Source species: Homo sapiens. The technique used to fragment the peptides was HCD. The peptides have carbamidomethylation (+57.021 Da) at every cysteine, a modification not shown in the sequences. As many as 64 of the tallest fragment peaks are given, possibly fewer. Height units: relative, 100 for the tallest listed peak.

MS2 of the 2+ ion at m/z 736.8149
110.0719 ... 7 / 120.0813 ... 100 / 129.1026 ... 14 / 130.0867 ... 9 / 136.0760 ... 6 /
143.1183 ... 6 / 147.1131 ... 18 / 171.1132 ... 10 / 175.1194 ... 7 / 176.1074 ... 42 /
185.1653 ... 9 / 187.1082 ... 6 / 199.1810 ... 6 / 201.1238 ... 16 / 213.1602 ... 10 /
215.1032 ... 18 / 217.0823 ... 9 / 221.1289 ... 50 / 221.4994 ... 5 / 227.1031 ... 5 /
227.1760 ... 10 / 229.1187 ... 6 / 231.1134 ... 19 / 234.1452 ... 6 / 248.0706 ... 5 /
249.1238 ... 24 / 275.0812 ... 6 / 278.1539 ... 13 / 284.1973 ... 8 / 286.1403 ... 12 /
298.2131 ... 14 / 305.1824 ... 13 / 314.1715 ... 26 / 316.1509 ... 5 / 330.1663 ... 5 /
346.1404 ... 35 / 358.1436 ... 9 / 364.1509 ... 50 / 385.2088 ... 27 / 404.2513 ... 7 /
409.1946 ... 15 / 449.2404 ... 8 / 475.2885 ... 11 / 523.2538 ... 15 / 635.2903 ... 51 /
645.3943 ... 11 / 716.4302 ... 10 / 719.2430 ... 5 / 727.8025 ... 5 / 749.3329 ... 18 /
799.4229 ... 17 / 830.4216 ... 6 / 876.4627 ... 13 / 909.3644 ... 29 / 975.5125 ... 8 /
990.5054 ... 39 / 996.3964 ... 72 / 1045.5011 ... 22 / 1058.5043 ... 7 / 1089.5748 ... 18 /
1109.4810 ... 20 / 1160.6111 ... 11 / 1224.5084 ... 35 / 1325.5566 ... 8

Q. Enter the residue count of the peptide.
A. Residues: 12.

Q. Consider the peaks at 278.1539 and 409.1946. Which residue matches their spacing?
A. Gap of 131.0407 observed, consistent with residue mass 131.0405 for methionine (M).

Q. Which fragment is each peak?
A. Imm-F at 120.0813, y1-18 at 129.1026, y1-17 at 130.0867, y1 at 147.1131, internal-LS at 201.1238, internal-TD at 217.0823, a2 at 221.1289, internal-PE at 227.1031, internal-DL at 229.1187, b2-18 at 231.1134, internal-SC at 248.0706, b2 at 249.1238, internal-CN at 275.0812, y2 at 278.1539, internal-DLS at 316.1509, internal-TDL at 330.1663, b3-18 at 346.1404, internal-PEM at 358.1436, b3 at 364.1509, y3 at 409.1946, y5 at 635.2903, y6 at 749.3329, y7 at 909.3644, y8 at 996.3964, y9 at 1109.4810, y10 at 1224.5084, y11 at 1325.5566

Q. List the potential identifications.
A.
#1 FTDLSCNPEMMK (99%)

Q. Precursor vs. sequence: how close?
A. The error is +0.5 ppm, given a calculated m/z of 736.8146.